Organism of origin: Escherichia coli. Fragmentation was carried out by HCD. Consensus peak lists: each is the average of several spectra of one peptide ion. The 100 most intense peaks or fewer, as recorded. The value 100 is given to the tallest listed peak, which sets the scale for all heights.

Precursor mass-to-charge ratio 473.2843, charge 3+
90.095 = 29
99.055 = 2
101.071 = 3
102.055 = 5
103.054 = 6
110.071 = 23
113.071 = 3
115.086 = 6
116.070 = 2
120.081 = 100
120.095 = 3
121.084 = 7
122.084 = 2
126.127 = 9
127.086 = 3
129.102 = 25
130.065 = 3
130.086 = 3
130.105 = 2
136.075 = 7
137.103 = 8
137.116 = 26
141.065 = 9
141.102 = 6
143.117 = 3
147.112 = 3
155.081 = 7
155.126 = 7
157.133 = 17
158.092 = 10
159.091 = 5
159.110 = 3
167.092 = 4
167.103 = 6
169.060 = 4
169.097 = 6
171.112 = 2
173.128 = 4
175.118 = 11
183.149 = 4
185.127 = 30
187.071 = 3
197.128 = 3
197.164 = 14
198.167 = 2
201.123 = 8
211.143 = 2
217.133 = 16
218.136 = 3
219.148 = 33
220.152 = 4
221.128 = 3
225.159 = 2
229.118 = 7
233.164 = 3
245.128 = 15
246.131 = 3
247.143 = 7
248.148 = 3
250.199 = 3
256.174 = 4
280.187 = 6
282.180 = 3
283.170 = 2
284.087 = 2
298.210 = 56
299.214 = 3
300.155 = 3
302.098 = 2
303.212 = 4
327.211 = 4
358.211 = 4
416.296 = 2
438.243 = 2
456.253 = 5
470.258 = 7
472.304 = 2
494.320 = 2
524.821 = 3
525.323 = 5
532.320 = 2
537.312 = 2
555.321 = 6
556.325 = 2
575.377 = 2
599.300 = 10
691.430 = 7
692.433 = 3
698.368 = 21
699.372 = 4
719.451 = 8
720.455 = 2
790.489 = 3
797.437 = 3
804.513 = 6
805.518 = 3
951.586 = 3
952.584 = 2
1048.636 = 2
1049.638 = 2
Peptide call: LANAPFIK(+8.01)VEATK(+8.01) [99%]
Explained intensity: 20%; Backbone bonds with an ion: 10 of 12; Protein: ATP-dependent protease ATPase subunit HslU (hslU, P0A6H5); Protein positions: 73-85; Taxon: Escherichia coli
Fragment ions:
imm(E): 102.055
y(1)-18: 137.116
y(1): 155.126
a(2): 157.133
b(2): 185.127
y(2): 256.174
int. VEA: 300.155
y(3): 327.211
int. PFI: 358.211
y(4)-18: 438.243
y(4): 456.253
int. PFIK(+8.01): 494.320
y(9)^2: 524.821
y(5)-18: 537.312
y(5): 555.321
y(5) 13C: 556.325
y(6): 691.430
y(6) 13C: 692.433
y(7): 804.513
y(7) 13C: 805.518
y(8): 951.586
y(8) 13C: 952.584
y(9): 1048.636
y(9) 13C: 1049.638